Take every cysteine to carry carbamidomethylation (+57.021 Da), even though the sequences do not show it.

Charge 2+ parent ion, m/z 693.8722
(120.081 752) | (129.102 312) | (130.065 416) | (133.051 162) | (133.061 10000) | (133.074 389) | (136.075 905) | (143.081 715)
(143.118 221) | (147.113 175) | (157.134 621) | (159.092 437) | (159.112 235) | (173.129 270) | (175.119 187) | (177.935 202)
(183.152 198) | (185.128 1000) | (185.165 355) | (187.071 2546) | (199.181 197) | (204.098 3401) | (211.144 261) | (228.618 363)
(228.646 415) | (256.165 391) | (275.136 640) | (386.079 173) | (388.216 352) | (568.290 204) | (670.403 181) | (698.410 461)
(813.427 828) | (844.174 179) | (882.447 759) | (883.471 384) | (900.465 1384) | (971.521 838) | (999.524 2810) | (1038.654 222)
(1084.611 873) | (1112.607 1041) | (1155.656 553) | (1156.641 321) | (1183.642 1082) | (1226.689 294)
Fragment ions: 133.061: y1 +N; 204.098: y2 +A; 275.136: y3 +A; 388.216: y4 +L; 698.410: b5; 813.427: b6 +D; 900.465: b7 +S; 999.524: b8 +V; 1112.607: b9 +L; 1183.642: b10 +A; 187.071: y2-NH3; 568.290: b4-NH3; 882.447: b7-H2O; 670.403: a5; 1084.611: a9; 1155.656: a10; 143.081: int. AA; 157.134: int. LA-CO; 185.128: int. LA; 256.165: int. LAA; 159.092: imm. W
Assignment: LREWIDSVLAAN
Confidence in the match: 99%
Mods: none | Calculated monoisotopic mass: 1385.7303 Da | Mass error: -0.3 ppm | Explained intensity: 78% | Bonds covered: 7 of 11 | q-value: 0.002 | Source protein: chymotrypsin (LOC121106428, H9KYN7) | Protein's organism: Gallus gallus | Residues the ladder does not order: L1-I5

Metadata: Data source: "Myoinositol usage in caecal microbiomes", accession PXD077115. Source organism: Gallus gallus. Sample details: material: enrichment culture cell pellet from caecal digesta; treatment: 13C-labelled myo-inositol, 1 mM; dose: 1 mM; time: 8 hour incubation; medium: anaerobic minimal medium, 39 °C. Enzyme: trypsin. Spectra from Q Exactive HF, fragmentation method HCD.